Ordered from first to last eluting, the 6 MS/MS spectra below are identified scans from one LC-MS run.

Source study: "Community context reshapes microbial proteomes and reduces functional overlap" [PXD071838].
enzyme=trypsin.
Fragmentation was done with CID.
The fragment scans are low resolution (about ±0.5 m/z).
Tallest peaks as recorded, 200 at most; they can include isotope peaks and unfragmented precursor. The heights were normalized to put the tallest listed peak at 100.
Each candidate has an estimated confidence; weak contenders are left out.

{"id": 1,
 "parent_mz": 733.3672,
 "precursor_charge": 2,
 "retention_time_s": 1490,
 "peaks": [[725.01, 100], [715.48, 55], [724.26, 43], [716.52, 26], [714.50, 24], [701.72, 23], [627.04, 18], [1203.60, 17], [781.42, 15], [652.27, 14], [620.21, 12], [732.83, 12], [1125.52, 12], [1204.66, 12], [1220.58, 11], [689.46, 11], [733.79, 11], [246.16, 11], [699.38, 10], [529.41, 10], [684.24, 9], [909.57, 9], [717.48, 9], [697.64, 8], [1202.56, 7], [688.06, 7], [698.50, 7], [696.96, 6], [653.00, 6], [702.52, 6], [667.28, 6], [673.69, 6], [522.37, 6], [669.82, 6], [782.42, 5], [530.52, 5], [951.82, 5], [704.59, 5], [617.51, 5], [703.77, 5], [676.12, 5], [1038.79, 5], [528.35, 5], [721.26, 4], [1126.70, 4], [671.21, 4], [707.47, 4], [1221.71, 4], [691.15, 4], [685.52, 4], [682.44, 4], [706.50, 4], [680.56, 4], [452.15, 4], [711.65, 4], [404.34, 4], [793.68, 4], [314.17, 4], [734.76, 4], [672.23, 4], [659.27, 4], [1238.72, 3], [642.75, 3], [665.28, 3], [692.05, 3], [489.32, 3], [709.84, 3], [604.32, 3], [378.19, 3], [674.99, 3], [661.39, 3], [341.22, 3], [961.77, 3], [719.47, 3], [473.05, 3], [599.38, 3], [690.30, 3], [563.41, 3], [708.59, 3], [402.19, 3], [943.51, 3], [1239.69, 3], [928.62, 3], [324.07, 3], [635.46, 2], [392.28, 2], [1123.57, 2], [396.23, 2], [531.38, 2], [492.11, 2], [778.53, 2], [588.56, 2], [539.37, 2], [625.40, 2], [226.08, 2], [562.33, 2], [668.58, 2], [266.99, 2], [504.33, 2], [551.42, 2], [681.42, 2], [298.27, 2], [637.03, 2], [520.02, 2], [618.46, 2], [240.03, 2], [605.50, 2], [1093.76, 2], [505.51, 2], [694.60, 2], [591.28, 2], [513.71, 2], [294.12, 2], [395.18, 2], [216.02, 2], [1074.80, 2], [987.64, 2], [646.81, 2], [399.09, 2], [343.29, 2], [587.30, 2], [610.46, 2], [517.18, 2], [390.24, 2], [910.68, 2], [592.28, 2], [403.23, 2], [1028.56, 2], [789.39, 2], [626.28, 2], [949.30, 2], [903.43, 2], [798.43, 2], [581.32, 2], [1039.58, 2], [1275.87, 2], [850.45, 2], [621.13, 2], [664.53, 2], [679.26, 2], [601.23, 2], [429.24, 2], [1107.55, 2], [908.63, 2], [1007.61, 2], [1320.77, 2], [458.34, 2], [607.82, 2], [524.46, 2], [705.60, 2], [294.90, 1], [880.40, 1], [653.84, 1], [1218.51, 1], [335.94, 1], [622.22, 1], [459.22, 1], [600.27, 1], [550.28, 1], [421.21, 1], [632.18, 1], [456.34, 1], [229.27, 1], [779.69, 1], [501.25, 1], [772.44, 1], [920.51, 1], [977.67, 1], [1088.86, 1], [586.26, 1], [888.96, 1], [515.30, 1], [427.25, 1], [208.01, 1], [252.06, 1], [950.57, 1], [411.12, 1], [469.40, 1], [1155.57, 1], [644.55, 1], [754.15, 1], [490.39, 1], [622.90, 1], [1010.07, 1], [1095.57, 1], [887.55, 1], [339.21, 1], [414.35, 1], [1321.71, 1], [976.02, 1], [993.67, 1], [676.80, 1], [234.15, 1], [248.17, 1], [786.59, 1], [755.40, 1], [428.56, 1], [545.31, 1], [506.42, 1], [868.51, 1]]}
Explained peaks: 246.16 (y2 +AR), 489.32 (y4 +QD), 652.27 (y5 +Y), 781.42 (y6 +E), 909.57 (y7 +K), 1125.52 (y9 +SE), 620.21 (y10 2+ +L), 341.22 (b3 +QVL), 685.52 (b6 +SEK), 1220.58 (b10), 539.37 (b5-H2O), 1202.56 (b10-H2O), 1203.60 (b10-NH3), 529.41 (a5), 724.26 (precursor-H2O 2+), 490.39 (y4 iso1), 782.42 (y6 iso1), 910.68 (y7 iso1), 1126.70 (y9 iso1), 1204.66 (b10-NH3 iso1), 1221.71 (b10 iso1)
Sequences that fit:
#1 QVLSEKEYQDAR: 0.99
Calculated monoisotopic mass: 1464.7209 Da
Explained intensity: 22%
Species: Butyrivibrio fibrisolvens
Precursor neutral mass: 1464.720 Da
Residues whose order the peaks leave open: Q1-V2, S4-E5, Q9-D10, A11-R12

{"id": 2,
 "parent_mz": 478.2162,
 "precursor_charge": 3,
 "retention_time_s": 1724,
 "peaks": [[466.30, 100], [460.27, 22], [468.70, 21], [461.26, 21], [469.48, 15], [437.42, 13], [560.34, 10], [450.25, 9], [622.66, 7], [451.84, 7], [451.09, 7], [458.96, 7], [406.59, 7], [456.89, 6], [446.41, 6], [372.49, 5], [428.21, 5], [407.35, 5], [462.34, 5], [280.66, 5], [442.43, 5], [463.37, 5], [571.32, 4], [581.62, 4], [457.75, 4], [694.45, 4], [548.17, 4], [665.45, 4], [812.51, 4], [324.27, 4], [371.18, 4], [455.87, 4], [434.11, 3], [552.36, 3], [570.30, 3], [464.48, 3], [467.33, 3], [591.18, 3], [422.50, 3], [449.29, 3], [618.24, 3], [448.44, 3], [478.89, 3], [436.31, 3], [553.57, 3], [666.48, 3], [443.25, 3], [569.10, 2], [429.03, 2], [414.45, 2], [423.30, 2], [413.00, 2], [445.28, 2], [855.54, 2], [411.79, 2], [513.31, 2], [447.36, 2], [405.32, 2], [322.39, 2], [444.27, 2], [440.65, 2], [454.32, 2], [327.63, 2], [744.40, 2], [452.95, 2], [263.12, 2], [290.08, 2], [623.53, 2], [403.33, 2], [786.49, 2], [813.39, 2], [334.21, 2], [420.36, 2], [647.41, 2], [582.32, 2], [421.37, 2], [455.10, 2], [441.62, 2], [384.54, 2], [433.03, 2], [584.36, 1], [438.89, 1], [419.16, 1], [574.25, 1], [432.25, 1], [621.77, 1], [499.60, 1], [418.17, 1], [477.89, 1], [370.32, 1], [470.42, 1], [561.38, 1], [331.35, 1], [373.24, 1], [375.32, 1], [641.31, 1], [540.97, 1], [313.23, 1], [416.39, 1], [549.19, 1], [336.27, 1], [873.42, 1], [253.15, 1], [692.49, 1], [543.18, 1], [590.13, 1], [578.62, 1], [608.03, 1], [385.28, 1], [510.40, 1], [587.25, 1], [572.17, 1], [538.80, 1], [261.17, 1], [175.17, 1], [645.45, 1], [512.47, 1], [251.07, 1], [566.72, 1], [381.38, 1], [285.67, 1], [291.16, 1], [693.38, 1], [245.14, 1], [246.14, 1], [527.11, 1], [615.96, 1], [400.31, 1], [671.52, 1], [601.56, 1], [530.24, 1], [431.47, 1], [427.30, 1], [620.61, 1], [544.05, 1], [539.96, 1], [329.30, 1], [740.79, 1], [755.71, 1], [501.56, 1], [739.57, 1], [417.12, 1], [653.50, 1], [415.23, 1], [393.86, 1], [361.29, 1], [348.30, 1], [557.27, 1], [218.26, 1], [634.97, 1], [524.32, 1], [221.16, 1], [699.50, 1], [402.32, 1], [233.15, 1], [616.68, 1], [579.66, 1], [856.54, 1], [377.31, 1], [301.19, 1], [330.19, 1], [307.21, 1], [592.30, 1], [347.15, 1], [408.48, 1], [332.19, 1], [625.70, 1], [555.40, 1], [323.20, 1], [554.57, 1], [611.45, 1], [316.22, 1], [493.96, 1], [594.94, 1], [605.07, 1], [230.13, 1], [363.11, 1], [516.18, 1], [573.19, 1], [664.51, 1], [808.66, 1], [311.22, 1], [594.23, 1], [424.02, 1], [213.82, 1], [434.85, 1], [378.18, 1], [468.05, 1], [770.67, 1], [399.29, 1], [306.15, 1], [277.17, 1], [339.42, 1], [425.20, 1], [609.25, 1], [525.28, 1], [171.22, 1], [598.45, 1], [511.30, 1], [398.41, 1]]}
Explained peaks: 560.34 (y5), 513.31 (b4), 570.30 (b5 +G), 437.42 (b8 2+ +TDS), 561.38 (y5 iso1)
Sequences that fit:
#1 DHFIGTDSPDNSK: 0.98
Calculated monoisotopic mass: 1431.6266 Da
Explained intensity: 5%
Species: Butyrivibrio fibrisolvens
Precursor neutral mass: 1431.627 Da
Residues whose order the peaks leave open: D1-I4, T6-S8, P9-K13

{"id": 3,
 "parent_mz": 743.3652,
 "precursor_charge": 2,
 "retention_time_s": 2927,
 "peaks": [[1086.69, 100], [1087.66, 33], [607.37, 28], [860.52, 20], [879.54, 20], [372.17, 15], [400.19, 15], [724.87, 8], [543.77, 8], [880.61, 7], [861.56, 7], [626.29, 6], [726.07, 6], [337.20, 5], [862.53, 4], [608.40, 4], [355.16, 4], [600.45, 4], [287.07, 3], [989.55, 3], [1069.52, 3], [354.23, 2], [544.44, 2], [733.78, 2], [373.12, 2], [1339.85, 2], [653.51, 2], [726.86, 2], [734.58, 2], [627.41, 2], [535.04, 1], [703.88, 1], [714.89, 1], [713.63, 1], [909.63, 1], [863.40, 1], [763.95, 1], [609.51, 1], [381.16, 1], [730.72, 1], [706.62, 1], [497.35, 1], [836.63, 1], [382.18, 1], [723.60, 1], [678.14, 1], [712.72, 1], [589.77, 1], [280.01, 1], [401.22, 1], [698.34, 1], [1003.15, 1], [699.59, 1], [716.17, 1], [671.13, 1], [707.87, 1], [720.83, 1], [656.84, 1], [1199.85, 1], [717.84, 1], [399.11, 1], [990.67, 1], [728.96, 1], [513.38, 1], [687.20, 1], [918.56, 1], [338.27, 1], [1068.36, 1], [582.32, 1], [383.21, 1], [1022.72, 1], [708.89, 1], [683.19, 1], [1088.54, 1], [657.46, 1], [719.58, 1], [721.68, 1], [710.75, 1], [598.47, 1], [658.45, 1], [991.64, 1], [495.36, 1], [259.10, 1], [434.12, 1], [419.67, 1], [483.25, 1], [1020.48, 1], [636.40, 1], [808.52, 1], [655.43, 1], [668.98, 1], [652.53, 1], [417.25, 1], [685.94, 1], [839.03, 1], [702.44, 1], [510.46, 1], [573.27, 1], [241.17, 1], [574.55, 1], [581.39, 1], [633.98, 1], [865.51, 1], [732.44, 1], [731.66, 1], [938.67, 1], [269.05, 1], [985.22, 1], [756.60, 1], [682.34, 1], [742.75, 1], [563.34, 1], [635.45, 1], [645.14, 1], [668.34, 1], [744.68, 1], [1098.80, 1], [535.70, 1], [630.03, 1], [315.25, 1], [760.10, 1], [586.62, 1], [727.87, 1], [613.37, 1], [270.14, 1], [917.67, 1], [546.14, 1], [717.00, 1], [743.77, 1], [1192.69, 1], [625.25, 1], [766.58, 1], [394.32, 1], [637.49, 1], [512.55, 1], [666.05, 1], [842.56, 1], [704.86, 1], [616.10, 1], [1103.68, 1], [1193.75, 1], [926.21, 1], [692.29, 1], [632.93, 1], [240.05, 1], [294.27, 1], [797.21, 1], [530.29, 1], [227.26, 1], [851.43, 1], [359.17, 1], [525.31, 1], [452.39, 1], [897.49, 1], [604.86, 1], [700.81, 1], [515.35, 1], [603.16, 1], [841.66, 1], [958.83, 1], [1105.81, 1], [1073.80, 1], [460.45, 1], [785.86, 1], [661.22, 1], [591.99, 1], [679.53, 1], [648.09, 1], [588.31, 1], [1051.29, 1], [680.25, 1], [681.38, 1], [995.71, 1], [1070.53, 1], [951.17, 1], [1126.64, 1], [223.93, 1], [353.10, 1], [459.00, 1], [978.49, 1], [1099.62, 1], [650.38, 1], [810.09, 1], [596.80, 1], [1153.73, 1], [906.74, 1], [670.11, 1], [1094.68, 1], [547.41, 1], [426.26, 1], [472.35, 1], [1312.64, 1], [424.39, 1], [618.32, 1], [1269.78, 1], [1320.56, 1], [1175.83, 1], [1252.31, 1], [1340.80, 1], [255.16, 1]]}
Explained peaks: 607.37 (y5), 860.52 (y8 +PGV), 989.55 (y9 +E), 1086.69 (y10 +P), 543.77 (y10 2+), 600.45 (y11 2+ +I), 287.07 (b3 +GDN), 400.19 (b4 +I), 626.29 (b6 +PE), 879.54 (b9 +PGV), 1069.52 (y10-NH3), 372.17 (a4), 401.22 (b4 iso1), 627.41 (b6 iso1), 880.61 (b9 iso1), 990.67 (y9 iso1), 1070.53 (y10-NH3 iso1), 1087.66 (y10 iso1)
Sequences that fit:
#1 GDNIPEPGVPESFK: 0.99
Calculated monoisotopic mass: 1484.7147 Da
Explained intensity: 64%
Species: Butyrivibrio fibrisolvens
Precursor neutral mass: 1484.716 Da
Residues whose order the peaks leave open: G1-N3, P7-V9, P10-K14

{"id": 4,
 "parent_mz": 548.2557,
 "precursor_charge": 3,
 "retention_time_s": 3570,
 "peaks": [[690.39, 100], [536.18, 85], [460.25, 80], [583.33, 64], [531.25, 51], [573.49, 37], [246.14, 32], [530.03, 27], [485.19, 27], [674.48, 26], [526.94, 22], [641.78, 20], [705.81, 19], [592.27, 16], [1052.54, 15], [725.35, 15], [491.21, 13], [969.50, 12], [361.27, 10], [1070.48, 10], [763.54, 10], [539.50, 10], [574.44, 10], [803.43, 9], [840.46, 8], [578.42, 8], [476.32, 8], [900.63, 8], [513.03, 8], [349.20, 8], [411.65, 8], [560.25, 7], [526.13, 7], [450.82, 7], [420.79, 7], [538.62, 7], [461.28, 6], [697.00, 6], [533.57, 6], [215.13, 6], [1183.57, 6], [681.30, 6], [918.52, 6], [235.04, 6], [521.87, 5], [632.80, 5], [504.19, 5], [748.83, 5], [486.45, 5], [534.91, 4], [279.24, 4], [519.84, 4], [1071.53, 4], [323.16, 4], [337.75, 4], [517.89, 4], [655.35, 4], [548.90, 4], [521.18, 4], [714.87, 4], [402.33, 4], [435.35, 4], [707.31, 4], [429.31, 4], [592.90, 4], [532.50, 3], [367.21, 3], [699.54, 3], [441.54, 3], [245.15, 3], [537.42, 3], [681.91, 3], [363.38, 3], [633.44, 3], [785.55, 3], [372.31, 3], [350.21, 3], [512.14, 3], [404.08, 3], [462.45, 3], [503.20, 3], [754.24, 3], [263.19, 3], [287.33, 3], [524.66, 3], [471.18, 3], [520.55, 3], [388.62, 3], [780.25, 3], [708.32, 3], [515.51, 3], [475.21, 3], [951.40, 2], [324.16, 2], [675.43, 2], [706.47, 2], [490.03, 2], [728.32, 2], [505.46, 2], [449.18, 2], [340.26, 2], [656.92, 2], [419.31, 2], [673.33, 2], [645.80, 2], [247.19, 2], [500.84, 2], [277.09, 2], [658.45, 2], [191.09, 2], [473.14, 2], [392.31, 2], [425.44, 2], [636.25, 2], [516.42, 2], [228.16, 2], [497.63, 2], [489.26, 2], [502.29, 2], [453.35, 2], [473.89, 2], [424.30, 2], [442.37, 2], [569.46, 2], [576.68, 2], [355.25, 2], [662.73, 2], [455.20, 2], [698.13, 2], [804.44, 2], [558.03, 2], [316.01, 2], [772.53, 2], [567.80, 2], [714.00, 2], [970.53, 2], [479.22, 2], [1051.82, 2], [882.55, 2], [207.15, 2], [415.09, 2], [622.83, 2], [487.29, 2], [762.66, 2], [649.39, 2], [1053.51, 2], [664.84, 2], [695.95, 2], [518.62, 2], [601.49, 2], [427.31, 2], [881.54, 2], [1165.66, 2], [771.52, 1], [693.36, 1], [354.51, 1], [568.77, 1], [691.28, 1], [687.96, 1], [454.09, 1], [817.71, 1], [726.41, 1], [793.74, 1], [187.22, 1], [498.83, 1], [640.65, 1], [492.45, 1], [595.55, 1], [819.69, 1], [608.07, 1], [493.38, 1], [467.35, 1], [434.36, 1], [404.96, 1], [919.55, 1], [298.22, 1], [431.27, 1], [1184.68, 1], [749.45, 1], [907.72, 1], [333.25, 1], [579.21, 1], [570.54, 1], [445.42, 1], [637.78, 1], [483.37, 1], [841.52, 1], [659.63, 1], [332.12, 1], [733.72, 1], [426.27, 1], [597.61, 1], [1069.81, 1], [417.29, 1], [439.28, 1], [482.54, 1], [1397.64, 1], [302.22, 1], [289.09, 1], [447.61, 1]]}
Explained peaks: 246.14 (y2 +VK), 361.27 (y3 +D), 460.25 (y4 +V), 573.49 (y5 +L), 674.48 (y6 +T), 803.43 (y7 +E), 918.52 (y8 +D), 215.13 (b2 +VD), 491.21 (b4 +EM[+15.9949]), 578.42 (b5 +S), 725.35 (b6 +F), 840.46 (b7 +D), 969.50 (b8 +E), 485.19 (b8 2+), 1070.48 (b9 +T), 536.18 (b9 2+), 1183.57 (b10 +L), 592.27 (b10 2+), 705.81 (y12-H2O 2+), 763.54 (y13-H2O 2+), 1052.54 (b9-H2O), 526.94 (b9-H2O 2+), 583.33 (b10-H2O 2+), 690.39 (b12-H2O 2+), 461.28 (y4 iso1), 574.44 (y5 iso1), 675.43 (y6 iso1), 726.41 (b6 iso1), 804.44 (y7 iso1), 841.52 (b7 iso1), 919.55 (y8 iso1), 970.53 (b8 iso1), 1053.51 (b9-H2O iso1), 1071.53 (b9 iso1), 1184.68 (b10 iso1)
Sequences that fit:
#1 VDEM[+15.9949]SFDETLVDVK: 0.99
Calculated monoisotopic mass: 1641.7444 Da
Explained intensity: 55%
Species: Butyrivibrio fibrisolvens
Precursor neutral mass: 1641.745 Da
Residues whose order the peaks leave open: V1-D2, E3-M4, V13-K14

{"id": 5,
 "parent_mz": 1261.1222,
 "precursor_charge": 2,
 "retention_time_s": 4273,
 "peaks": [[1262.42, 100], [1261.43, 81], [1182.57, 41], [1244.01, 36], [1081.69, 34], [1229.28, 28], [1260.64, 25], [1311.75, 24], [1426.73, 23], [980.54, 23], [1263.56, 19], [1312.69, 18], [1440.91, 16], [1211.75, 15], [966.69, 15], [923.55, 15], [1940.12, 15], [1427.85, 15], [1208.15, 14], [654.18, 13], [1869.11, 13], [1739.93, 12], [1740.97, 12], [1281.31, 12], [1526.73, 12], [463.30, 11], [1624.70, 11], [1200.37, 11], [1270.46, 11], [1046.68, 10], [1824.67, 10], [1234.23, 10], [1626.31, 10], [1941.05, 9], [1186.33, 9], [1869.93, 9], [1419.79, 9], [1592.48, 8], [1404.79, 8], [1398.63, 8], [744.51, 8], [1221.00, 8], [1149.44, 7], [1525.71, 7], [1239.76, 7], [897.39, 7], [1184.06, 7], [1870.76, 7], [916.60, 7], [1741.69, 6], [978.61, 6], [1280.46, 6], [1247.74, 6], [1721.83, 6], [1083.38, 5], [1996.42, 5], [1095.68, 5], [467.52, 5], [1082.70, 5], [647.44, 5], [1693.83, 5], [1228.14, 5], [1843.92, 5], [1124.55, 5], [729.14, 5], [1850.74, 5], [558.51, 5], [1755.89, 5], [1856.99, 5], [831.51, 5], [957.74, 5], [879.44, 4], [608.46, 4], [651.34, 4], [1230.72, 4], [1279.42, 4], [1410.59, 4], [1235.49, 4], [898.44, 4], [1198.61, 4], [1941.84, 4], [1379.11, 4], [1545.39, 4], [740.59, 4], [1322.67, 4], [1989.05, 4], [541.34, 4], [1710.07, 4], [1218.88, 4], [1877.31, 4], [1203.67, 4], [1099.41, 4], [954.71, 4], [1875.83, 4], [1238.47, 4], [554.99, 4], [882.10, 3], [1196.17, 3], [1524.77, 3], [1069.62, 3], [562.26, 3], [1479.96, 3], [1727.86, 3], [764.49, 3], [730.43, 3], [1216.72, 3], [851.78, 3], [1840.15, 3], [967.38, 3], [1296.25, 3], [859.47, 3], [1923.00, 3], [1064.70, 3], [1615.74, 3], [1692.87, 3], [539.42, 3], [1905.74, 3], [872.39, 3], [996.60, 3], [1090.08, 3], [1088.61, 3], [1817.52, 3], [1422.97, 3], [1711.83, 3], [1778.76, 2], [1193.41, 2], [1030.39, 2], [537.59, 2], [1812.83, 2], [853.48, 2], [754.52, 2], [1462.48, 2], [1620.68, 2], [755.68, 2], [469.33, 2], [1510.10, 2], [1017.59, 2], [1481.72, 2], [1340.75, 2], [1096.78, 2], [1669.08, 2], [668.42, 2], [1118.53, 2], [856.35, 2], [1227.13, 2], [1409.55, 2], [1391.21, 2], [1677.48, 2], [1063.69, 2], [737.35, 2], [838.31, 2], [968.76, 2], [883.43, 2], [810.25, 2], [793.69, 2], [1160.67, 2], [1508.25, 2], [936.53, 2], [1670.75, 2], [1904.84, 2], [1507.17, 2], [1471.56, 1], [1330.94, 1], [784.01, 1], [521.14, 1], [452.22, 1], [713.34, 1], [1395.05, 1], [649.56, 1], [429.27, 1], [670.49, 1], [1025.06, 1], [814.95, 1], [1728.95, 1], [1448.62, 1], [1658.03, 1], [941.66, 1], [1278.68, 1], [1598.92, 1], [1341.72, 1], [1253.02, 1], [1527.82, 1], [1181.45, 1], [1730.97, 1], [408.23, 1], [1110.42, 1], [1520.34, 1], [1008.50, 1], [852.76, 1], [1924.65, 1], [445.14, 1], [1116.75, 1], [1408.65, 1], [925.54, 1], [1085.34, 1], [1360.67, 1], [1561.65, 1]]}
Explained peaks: 463.30 (y5), 647.44 (y7 +LA), 923.55 (y9 +EM[+15.9949]), 980.54 (y10 +G), 1081.69 (y11 +T), 1182.57 (y12 +T), 1311.75 (y13 +E), 1426.73 (y14 +D), 1525.71 (y15 +V), 1739.93 (y17 +DV), 1869.11 (y18 +E), 1940.12 (y19 +A), 469.33 (b5), 996.60 (b10), 1095.68 (b11 +V), 1440.91 (b14 +DET), 1598.92 (b16 +TG), 1727.86 (b17 +E), 1063.69 (y11-H2O), 1064.70 (y11-NH3), 1408.65 (y14-H2O), 1923.00 (y19-NH3), 764.49 (b8-H2O), 978.61 (b10-H2O), 1524.77 (b15-NH3), 1856.99 (b18-H2O), 754.52 (a8), 1082.70 (y11 iso1), 1096.78 (b11 iso1), 1312.69 (y13 iso1), 1427.85 (y14 iso1), 1728.95 (b17 iso1), 1740.97 (y17 iso1), 1869.93 (y18 iso1), 1941.05 (y19 iso1)
Sequences that fit:
#1 IGGQILAEDVVDETTGEM[+15.9949]LASAGTK: 0.99
Calculated monoisotopic mass: 2520.2265 Da
Explained intensity: 28%
Species: Butyrivibrio fibrisolvens
Precursor neutral mass: 2520.230 Da
Residues whose order the peaks leave open: I1-I5, D9-V10, L19-A20, S21-K25

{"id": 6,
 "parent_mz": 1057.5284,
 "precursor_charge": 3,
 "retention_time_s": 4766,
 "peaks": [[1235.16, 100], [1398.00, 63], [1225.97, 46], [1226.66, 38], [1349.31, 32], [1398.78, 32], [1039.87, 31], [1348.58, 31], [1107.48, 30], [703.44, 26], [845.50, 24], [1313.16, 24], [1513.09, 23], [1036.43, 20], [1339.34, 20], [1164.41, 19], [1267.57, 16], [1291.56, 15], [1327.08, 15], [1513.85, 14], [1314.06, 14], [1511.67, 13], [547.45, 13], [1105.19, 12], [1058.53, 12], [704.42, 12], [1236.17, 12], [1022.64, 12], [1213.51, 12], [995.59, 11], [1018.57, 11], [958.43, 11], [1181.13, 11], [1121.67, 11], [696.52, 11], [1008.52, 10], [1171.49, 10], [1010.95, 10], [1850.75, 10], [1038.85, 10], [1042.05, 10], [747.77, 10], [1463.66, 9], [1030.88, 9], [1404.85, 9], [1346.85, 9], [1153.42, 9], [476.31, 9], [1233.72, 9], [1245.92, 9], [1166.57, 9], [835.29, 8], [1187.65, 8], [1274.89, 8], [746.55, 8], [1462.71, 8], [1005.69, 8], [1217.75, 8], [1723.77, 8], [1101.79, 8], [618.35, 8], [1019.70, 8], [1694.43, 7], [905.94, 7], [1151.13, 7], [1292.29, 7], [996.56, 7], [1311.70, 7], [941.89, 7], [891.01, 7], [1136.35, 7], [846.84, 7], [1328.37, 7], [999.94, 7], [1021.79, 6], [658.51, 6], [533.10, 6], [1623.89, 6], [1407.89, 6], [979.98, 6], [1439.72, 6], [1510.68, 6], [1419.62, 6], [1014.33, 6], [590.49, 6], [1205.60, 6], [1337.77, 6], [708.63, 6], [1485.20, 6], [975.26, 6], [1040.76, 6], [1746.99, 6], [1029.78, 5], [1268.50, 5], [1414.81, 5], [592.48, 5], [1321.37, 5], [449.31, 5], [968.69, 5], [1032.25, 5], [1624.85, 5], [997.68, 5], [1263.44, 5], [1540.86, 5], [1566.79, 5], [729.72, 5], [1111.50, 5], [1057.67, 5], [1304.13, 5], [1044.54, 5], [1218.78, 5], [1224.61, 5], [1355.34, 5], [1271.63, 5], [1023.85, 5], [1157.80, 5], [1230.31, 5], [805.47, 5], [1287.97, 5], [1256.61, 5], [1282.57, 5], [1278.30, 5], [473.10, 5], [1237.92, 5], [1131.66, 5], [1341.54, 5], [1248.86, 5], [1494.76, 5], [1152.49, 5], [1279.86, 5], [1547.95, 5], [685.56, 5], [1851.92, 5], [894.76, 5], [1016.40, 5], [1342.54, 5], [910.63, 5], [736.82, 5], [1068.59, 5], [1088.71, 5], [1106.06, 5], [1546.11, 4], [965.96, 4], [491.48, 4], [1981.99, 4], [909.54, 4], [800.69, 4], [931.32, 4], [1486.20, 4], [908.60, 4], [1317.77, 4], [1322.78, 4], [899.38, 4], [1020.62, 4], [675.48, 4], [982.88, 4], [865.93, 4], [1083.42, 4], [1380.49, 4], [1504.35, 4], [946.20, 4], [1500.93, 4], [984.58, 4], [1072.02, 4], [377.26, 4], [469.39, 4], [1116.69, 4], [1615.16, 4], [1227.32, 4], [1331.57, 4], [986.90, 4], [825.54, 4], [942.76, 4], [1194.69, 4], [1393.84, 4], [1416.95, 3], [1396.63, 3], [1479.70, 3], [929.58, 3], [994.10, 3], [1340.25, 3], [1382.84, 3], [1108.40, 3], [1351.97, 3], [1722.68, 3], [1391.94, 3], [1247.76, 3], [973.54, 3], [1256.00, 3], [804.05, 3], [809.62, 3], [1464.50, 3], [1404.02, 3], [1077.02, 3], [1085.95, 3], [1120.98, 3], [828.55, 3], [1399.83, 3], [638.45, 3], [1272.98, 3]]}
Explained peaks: 377.26 (y3 +ETK), 476.31 (y4 +V), 547.45 (y5 +A), 618.35 (y6 +A), 746.55 (y7 +Q), 845.50 (y8 +V), 958.43 (y9 +I), 1029.78 (y10 +A), 1157.80 (y11 +Q), 1291.56 (y23 2+), 1327.08 (y24 2+ +A), 703.44 (b8), 1018.57 (b11 +PAF), 1393.84 (b14 +NFN), 1494.76 (b15 +T), 747.77 (b15 2+), 1107.48 (b21 2+), 1213.51 (b23 2+ +IV), 1348.58 (b26 2+ +QAA), 1398.00 (b27 2+ +V), 1513.09 (b29 2+ +ET), 1339.34 (b26-H2O 2+), 704.42 (b8 iso1), 1019.70 (b11 iso1)
Sequences that fit:
#1 AVAGGYAIPAFNFNTMEQMQAIVQAAVETK: 0.90
Calculated monoisotopic mass: 3169.5576 Da
Explained intensity: 22%
Precursor neutral mass: 3169.563 Da
Residues whose order the peaks leave open: A1-Y6, P9-F11, N12-N14, M16-M19, E28-T29